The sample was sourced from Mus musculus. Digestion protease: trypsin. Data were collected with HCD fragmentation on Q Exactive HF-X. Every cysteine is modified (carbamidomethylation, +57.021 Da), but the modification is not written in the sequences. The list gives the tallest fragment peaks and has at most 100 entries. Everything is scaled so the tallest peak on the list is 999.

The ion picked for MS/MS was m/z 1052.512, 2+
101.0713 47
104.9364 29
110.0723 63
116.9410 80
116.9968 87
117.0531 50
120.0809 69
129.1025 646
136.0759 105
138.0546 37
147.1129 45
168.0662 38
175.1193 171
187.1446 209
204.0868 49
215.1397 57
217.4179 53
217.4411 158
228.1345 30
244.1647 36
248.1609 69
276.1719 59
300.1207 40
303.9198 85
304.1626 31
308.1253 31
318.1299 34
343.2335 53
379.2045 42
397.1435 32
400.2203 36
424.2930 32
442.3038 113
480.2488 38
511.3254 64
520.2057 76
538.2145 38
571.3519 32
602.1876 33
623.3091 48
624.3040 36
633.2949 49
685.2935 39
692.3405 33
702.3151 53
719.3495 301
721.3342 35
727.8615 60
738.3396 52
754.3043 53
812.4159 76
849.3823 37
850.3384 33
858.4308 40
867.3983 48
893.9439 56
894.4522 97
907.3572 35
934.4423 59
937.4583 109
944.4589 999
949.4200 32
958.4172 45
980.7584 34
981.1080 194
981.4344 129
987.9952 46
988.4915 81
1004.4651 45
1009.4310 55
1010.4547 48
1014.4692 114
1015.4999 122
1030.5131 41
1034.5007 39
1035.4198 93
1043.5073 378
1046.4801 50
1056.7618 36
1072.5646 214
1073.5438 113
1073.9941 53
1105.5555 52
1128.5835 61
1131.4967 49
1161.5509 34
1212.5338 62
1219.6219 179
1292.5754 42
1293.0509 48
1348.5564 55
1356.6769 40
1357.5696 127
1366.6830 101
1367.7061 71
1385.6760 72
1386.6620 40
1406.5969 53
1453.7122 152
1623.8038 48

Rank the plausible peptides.
- ETSYGLSFFKPQPGNFER | almost certain, 99%

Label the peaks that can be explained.
- imm Q, 101.0713
- imm F, 120.0809
- imm Y, 136.0759
- y1, 175.1193
- internal-FK, 276.1719
- b3-H2O, 300.1207
- y2, 304.1626
- internal-SYG, 308.1253
- b3, 318.1299
- b5-H2O, 520.2057
- b5, 538.2145
- b6-H2O, 633.2949
- y6-NH3, 702.3151
- y6, 719.3495
- b7, 738.3396
- y14 2+, 812.4159
- b8-H2O, 867.3983
- y15 2+, 893.9439
- y15 2+ iso1, 894.4522
- y16 2+, 937.4583
- y8, 944.4589
- y17 2+, 987.9952
- y17 2+ iso1, 988.4915
- b9-H2O, 1014.4692
- prec-H2O 2+, 1043.5073
- y9, 1072.5646
- y10, 1219.6219
- y11, 1366.6830
- b12, 1385.6760
- y12, 1453.7122
- y14, 1623.8038

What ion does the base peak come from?
The peak at m/z 944.4589 belongs to y8, i.e. the last 8 residues (PQPGNFER), charge 1+.

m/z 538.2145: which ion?
The ion at m/z 538.2145 is b5, corresponding to the first 5 residues (ETSYG), charge 1+.

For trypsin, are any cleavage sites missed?
None were missed.

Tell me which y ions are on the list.
y1, y2, y6, y8, y9, y10, y11, y12, y14, y15, y16 and y17.